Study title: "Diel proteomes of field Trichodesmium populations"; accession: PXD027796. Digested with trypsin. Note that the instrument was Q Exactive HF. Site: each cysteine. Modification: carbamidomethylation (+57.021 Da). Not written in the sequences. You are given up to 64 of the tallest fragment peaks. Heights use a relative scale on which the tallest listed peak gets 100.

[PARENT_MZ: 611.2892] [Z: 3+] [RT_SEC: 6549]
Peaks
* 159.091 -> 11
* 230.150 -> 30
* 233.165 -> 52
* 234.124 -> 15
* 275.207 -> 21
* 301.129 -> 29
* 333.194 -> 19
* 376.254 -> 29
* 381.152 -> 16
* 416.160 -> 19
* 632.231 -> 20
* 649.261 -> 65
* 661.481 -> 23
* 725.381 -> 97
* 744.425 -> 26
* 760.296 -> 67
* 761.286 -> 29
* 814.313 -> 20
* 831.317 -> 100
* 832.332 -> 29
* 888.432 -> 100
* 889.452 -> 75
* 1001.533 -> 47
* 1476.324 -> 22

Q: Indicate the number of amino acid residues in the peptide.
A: Residues: 15.

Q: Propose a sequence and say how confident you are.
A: HYDTDQALYDSFTKK, 99%

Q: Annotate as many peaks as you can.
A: 230.150 [internal TK], 275.207 [y2], 301.129 [b2], 376.254 [y3], 416.160 [b3], 632.231 [b5], 725.381 [y6], 760.296 [b6], 814.313 [b7-17], 831.317 [b7], 888.432 [y7], 1001.533 [y8]

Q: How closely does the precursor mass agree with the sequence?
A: m/z calculated: 611.2881. Resulting error: +1.8 ppm.